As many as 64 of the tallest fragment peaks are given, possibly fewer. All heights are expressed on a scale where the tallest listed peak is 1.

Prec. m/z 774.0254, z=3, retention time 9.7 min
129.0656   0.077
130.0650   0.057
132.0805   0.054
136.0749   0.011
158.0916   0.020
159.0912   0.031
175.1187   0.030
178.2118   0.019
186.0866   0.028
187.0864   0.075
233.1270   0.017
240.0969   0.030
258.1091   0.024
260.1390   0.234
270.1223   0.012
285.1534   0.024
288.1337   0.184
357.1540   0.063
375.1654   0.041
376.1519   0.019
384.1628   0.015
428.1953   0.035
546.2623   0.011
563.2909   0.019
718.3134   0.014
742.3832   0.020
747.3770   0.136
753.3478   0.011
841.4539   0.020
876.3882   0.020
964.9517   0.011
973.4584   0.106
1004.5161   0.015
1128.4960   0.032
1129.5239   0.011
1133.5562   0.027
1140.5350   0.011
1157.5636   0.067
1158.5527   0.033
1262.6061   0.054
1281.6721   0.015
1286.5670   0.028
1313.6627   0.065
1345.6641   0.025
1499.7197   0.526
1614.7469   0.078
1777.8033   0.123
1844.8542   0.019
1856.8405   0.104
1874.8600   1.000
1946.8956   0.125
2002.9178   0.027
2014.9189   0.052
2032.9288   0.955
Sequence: TWSAPYDGERPSPEPSPFGSR
Chance of being right: 0.99
PTMs: none
Molecular formula: C103H146N28O34
Error: -0.5 ppm
Explained intensity: 79%
Neutral mass: 2319.054 Da
Stretches of unproven order: T1-W2, G8-E9, P11-E14, P15-S16, P17-S20
Ion assignments:
175.1187  y1
563.2909  y5
747.3770  y7
1157.5636  y11
1313.6627  y12
1499.7197  y14
1614.7469  y15
1777.8033  y16
1874.8600  y17
2032.9288  y19
288.1337  b2
375.1654  b3
158.0916  y1-17
546.2623  y5-17
1140.5350  y11-17
1856.8405  y17-18
2014.9189  y19-18
270.1223  b2-18
357.1540  b3-18
428.1953  b4-18
260.1390  a2
376.1519  int. PYD
718.3134  int. PYDGER
136.0749  Imm-Y
159.0912  Imm-W

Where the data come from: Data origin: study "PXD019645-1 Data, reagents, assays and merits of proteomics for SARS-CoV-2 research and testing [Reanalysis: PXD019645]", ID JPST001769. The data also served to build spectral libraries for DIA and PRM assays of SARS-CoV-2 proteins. The protein sample was treated with trypsin for digestion. Source instrument: Orbitrap Fusion Lumos.